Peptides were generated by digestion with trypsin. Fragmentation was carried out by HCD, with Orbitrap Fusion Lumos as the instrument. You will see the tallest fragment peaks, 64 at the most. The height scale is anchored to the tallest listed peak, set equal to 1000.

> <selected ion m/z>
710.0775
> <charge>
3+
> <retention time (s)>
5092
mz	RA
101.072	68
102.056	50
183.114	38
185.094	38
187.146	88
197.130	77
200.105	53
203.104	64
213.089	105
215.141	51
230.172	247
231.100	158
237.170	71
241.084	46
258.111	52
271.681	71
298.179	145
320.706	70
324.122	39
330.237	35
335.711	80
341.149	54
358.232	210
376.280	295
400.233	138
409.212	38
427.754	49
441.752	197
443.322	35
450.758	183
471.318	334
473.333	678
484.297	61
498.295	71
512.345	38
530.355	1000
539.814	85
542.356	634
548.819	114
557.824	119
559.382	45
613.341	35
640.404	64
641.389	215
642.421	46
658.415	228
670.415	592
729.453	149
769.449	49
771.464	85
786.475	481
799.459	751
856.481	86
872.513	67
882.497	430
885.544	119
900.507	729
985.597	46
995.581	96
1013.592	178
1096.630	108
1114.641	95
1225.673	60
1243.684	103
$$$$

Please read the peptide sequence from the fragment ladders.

A neutral mass of 2127.211 Da follows from the precursor at m/z 710.0775 with charge 3+.

y series from the C-terminal end, starting value H2O + H+ (19.018):
y1 376.280: +357.262 = K(+229.16)
y2 473.333: +97.053 = P
y3 530.355: +57.022 = G
y4 658.415: +128.060 = Q
y5 729.453: +71.038 = A
y6 786.475: +57.022 = G
y7 885.544: +99.069 = V
Spacing between the final y ion and MH+: 1242.67 = a gap (residues unknown)

The b-ion series, read from the N-terminus, with a start of 1.007 (one proton):
b1 358.232: +357.225 = Q with the terminal +229.16
b2 471.318: +113.086 = L/I
b3 542.356: +71.038 = A
b4 670.415: +128.059 = Q
b5 799.459: +129.044 = E
b6 900.507: +101.048 = T
b7 1013.592: +113.085 = L/I
b8 1114.641: +101.049 = T
b9 1243.684: +129.043 = E

[TMT6plex]-QLAQETITEVGAQGPK[TMT6plex], calculated mass 2127.194 Da, is the peptide that was matched. The masses do not tell L from I, so that choice is not read from the ladders.

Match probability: 0.99
Fragment matches:
101.07: Imm-Q
102.06: Imm-E
187.15: TI-CO internal
197.13: TI-H2O internal
200.11: AQ internal
203.10: ET-CO internal
213.09: ET-H2O internal
215.14: TI internal
230.17: tag ion
231.10: ET internal
237.17: y2++
258.11: QE internal
330.24: a1
358.23: b1
376.28: y1
443.32: a2
471.32: b2
473.33: y2
512.35: y3-H2O
530.36: y3
542.36: b3
640.40: y4-H2O
641.39: y4-NH3
642.42: a4
658.42: y4
670.42: b4
729.45: y5
769.45: y6-NH3
771.46: a5
786.48: y6
799.46: b5
872.51: a6
882.50: b6-H2O
885.54: y7
900.51: b6
985.60: a7
995.58: b7-H2O
1013.59: b7
1096.63: b8-H2O
1114.64: b8
1225.67: b9-H2O
1243.68: b9